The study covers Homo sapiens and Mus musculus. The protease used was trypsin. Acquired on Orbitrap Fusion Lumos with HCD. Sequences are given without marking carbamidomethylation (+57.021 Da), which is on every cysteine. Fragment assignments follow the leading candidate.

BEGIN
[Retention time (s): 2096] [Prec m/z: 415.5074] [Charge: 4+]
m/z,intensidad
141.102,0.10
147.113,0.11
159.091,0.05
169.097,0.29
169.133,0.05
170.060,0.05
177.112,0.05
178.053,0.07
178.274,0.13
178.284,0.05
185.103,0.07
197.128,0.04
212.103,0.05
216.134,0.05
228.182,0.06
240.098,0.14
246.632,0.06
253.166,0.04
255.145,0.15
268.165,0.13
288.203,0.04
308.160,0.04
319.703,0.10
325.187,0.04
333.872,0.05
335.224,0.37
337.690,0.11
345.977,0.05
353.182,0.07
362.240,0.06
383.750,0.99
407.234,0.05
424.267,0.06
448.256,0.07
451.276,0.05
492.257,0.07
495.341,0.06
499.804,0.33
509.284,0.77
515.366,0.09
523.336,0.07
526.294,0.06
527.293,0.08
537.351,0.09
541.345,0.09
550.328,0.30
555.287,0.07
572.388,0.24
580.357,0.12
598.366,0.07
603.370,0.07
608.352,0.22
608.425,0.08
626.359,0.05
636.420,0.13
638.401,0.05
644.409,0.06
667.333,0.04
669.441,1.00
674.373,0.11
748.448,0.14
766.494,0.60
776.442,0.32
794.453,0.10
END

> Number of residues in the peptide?
Length: 15 residues.

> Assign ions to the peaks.
m/z 147.11: y1
m/z 515.37: y4
m/z 572.39: y5
m/z 669.44: y6
m/z 335.22: y6 2+
m/z 766.49: y7
m/z 383.75: y7 2+
m/z 527.29: b4
m/z 626.36: b5
m/z 794.45: b7
m/z 240.10: b2-H2O
m/z 353.18: b3-H2O
m/z 509.28: b4-H2O
m/z 255.15: b4-H2O 2+
m/z 608.35: b5-H2O
m/z 776.44: b7-H2O
m/z 748.45: b14-NH3 2+
m/z 598.37: a5
m/z 141.10: internal PA-CO
m/z 169.10: internal PA
m/z 169.13: internal VP-CO
m/z 197.13: internal VP
m/z 268.17: internal VPA
m/z 424.27: internal RVPA
m/z 523.34: internal PGVRI

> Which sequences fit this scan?
EQLRVPAVPPGVRIK
Confidence: 99%